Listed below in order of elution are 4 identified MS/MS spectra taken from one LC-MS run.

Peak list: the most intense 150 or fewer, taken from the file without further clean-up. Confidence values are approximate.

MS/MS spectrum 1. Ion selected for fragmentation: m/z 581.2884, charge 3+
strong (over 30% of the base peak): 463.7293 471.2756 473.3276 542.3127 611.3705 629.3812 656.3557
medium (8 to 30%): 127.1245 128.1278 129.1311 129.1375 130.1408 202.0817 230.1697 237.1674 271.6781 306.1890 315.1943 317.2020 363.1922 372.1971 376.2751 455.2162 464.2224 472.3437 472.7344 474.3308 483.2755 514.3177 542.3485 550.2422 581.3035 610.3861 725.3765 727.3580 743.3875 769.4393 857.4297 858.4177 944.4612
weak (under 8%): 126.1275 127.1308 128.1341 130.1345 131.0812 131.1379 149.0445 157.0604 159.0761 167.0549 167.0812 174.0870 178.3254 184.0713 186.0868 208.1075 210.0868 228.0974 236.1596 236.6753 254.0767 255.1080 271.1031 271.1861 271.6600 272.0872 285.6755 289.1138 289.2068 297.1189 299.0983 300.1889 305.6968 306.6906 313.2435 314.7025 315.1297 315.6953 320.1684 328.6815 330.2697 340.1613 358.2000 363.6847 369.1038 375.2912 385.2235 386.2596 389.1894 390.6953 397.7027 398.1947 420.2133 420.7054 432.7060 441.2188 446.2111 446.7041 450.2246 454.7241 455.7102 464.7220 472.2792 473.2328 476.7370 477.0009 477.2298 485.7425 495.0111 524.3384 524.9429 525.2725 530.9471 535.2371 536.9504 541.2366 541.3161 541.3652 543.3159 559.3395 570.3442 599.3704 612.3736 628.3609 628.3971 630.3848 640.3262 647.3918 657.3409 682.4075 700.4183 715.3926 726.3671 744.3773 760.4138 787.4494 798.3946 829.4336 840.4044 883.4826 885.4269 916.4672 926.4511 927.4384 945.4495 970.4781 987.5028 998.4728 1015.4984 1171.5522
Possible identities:
1. (+229.16)-SPGANSNSASS(+79.97)PK(+229.16): 99%
Neutral mass: 1740.843 Da
Order taken from the database: P2-G3
Fragment matches: reporter (126.13) | reporter (127.12) | reporter (127.13) | reporter (128.13) | reporter (128.13) | reporter (129.13) | reporter (129.14) | reporter (130.13) | reporter (130.14) | int. SA-CO (131.08) | reporter (131.14) | int. SA (159.08) | int. NS-CO (174.09) | int. NS-H2O (184.07) | int. AN (186.09) | int. NS (202.08) | intact tag (230.17) | y2(2+) (237.17) | int. SNS-H2O (271.10) | y3-H3PO4(2+) (271.68) | int. SNS (289.11) | a1 (289.21) | y4-H3PO4(2+) (315.19) | y4-H3PO4(2+) M+1 (315.70) | b1 (317.20) | int. PGAN (340.16) | y1 (376.28) | a2 (386.26) | y5-H2O(2+) (390.70) | b3 (471.28) | b3 M+1 (472.28) | y2 (473.33) | y2 M+1 (474.33) | a4 (514.32) | y8-NH3(2+) (535.24) | int. PGANSN (541.24) | b4 (542.31) | y3-H3PO4 (542.35) | b4 M+1 (543.32) | a5 (628.36) | y4-H3PO4 (629.38) | y4-H3PO4 M+1 (630.38) | y3 (640.33) | b5 (656.36) | y5-H3PO4 (700.42) | a6 (715.39) | b6-H2O (725.38) | b6-NH3 (726.37) | y4 (727.36) | b6 (743.39) | y6-H3PO4 (787.45) | y5 (798.39) | a7 (829.43) | b7-NH3 (840.40) | b7 (857.43) | y6 (885.43) | a8 (916.47) | b8-H2O (926.45) | b8-NH3 (927.44) | b8 (944.46) | a9 (987.50) | b9-NH3 (998.47) | b9 (1015.50) | b11-H3PO4 (1171.55)

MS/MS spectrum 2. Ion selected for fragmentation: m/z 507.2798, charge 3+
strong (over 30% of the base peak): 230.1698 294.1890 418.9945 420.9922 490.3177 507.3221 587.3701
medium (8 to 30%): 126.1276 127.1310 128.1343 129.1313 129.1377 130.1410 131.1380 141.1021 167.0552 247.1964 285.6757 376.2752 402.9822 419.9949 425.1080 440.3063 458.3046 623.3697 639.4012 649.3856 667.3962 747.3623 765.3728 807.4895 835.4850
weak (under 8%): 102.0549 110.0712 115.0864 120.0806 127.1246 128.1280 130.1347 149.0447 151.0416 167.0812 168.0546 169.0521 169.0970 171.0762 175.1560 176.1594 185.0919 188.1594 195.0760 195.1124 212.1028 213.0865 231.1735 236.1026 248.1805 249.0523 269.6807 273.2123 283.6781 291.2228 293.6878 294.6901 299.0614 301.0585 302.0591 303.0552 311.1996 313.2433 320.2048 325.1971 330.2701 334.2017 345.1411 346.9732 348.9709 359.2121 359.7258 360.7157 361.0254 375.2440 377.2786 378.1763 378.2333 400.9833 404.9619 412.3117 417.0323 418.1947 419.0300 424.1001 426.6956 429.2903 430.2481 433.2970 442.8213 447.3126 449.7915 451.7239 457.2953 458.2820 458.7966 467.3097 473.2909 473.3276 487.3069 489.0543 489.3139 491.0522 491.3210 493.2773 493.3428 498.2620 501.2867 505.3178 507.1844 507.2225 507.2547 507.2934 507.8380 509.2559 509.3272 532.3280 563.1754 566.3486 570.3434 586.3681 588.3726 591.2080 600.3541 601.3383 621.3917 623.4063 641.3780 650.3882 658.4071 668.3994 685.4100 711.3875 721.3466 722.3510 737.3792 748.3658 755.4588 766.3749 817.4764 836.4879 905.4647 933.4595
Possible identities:
1. (+229.16)-PLS(+79.97)GTPAPNK(+229.16): 99%
Neutral mass: 1518.818 Da
Order taken from the database: P1-L2, S3-T5
Fragment matches: reporter (126.13) | reporter (127.12) | reporter (127.13) | reporter (128.13) | reporter (128.13) | reporter (129.13) | reporter (129.14) | reporter (130.13) | reporter (130.14) | reporter (131.14) | int. PA-CO (141.10) | int. PA (169.10) | int. PN (212.10) | intact tag (230.17) | intact tag M+1 (231.17) | y3-NH3(2+) (285.68) | y3(2+) (294.19) | y3(2+) M+1 (294.69) | y1 (376.28) | y1 M+1 (377.28) | y5(2+) (378.23) | a2 (412.31) | b2 (440.31) | y2-NH3 (473.29) | y2 (490.32) | y2 M+1 (491.32) | b3-H3PO4 (509.33) | b4-H3PO4 (566.35) | y3-NH3 (570.34) | y3 (587.37) | y3 M+1 (588.37) | y4-NH3 (641.38) | y4 (658.41) | b5-H3PO4 (667.40) | b5-H3PO4 M+1 (668.40) | a5 (737.38) | b5-H2O (747.36) | b5-H2O M+1 (748.37) | y5 (755.46) | b5 (765.37) | b5 M+1 (766.37) | b7-H3PO4 (835.49) | b7-H3PO4 M+1 (836.49) | a7 (905.46) | b7 (933.46)

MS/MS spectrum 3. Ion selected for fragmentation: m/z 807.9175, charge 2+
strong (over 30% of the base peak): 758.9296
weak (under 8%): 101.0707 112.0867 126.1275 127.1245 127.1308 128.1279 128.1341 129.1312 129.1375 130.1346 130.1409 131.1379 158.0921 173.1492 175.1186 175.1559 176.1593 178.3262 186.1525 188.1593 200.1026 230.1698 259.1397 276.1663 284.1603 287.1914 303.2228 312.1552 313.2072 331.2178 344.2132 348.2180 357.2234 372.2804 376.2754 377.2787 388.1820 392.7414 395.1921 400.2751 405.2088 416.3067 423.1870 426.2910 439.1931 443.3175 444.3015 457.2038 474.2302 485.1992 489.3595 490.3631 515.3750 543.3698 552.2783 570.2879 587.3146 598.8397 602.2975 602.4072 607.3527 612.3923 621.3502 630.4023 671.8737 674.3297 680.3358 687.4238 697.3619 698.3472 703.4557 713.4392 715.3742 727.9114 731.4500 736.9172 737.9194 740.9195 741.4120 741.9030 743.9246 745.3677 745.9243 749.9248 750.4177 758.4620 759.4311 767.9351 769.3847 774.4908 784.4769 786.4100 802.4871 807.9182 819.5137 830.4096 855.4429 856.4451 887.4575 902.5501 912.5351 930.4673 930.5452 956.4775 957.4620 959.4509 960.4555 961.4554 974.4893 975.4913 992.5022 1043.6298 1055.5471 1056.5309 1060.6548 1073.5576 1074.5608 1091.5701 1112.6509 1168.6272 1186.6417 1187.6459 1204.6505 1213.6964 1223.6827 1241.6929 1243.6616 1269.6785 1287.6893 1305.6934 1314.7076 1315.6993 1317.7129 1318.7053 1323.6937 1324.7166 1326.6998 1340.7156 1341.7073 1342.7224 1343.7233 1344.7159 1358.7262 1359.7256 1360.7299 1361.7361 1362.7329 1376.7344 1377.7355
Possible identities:
1. (+229.16)-TIVSTAQIS(+79.97)ETR: 98%
Neutral mass: 1613.820 Da
Order taken from the database: none
Fragment matches: imm. Q (101.07) | imm. R-NH3 (112.09) | reporter (126.13) | reporter (127.12) | reporter (127.13) | reporter (128.13) | reporter (128.13) | reporter (129.13) | reporter (129.14) | reporter (130.13) | reporter (130.14) | reporter (131.14) | y1-NH3 (158.09) | y1 (175.12) | int. AQ (200.10) | intact tag (230.17) | y2-NH3 (259.14) | y2 (276.17) | a1 (303.22) | b1 (331.22) | y3-NH3 (388.18) | y3 (405.21) | a2 (416.31) | b2-H2O (426.29) | b2 (444.30) | y4-H3PO4 (474.23) | a3 (515.38) | b3 (543.37) | y5-H3PO4 (587.31) | a4 (602.41) | b4-H2O (612.39) | b4 (630.40) | a5 (703.46) | b5-H2O (713.44) | y6-H3PO4 (715.37) | b5 (731.45) | precursor-H3PO4(2+) (758.93) | precursor-H3PO4(2+) M+1 (759.43) | a6 (774.49) | b6-H2O (784.48) | y7-H3PO4 (786.41) | b6 (802.49) | precursor(2+) (807.92) | y8-H3PO4 (887.46) | a7 (902.55) | b7-H2O (912.54) | b7 (930.55) | y9-H3PO4 (974.49) | y9-H3PO4 M+1 (975.49) | b8 (1043.63) | y10-H3PO4 (1073.56) | y10-H3PO4 M+1 (1074.56) | b9-H3PO4 (1112.65) | y11-H3PO4 (1186.64) | y11-H3PO4 M+1 (1187.65) | b10-H3PO4 (1241.69)

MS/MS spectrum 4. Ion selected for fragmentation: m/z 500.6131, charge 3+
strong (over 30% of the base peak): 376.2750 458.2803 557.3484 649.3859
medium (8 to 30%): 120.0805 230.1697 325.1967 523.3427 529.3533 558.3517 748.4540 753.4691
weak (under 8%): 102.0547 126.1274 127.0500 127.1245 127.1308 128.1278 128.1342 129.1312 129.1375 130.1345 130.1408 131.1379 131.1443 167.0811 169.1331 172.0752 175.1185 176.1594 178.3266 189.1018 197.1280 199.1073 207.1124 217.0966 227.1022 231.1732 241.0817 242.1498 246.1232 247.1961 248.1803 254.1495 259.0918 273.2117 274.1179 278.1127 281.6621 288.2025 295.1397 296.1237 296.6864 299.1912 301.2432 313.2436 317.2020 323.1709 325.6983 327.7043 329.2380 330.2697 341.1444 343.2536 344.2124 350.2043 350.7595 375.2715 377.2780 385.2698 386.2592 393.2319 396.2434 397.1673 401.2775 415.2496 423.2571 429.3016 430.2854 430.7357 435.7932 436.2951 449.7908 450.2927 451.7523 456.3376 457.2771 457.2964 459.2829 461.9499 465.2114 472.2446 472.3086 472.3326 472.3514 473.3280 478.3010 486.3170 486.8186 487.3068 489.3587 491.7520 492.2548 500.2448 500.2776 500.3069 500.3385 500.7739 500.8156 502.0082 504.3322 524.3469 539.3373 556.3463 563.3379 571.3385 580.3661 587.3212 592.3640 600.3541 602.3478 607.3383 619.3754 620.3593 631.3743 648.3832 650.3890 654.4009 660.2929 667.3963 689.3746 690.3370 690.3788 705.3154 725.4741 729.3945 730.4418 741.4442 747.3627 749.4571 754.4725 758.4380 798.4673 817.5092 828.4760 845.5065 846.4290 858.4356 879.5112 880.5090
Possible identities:
1. (+229.16)-VEVPVGS(+79.97)FK(+229.16): 99%
Neutral mass: 1498.817 Da
Order taken from the database: none
Fragment matches: imm. E (102.05) | imm. F (120.08) | reporter (126.13) | reporter (127.12) | reporter (127.13) | reporter (128.13) | reporter (128.13) | reporter (129.13) | reporter (129.14) | reporter (130.13) | reporter (130.14) | reporter (131.14) | reporter (131.14) | int. VP-CO (169.13) | int. VP (197.13) | intact tag (230.17) | intact tag M+1 (231.17) | int. PVG (254.15) | y3-H3PO4(2+) (296.69) | a1 (301.24) | y4-H3PO4(2+) (325.20) | y4-H3PO4(2+) M+1 (325.70) | b1 (329.24) | y1 (376.28) | y1 M+1 (377.28) | y6-H3PO4(2+) (423.26) | a2 (430.29) | b2 (458.28) | b2 M+1 (459.28) | y6(2+) (472.24) | y2 (523.34) | y2 M+1 (524.35) | a3 (529.35) | b3-H2O (539.34) | b3 (557.35) | b3 M+1 (558.35) | y3-H3PO4 (592.36) | y4-H3PO4 (649.39) | y4-H3PO4 M+1 (650.39) | b4 (654.40) | y3 (690.34) | a5 (725.47) | y4 (747.36) | y5-H3PO4 (748.45) | y5-H3PO4 M+1 (749.46) | b5 (753.47) | b5 M+1 (754.47) | y6-H3PO4 (845.51) | y5 (846.43) | b7-H3PO4 (879.51) | b7-H3PO4 M+1 (880.51)

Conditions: Sampled organism(s): Mus musculus. Experimental condition: strain: C57BL/6J; material: quadriceps muscle; extract: TiO2 phosphopeptide enrichment (acetyl-lysine flow-through); sex: female; mixed groups: young, aged, aged + Corylin, pooled reference. The proteins were cleaved with trypsin. Instrument for these spectra: Orbitrap Fusion Lumos.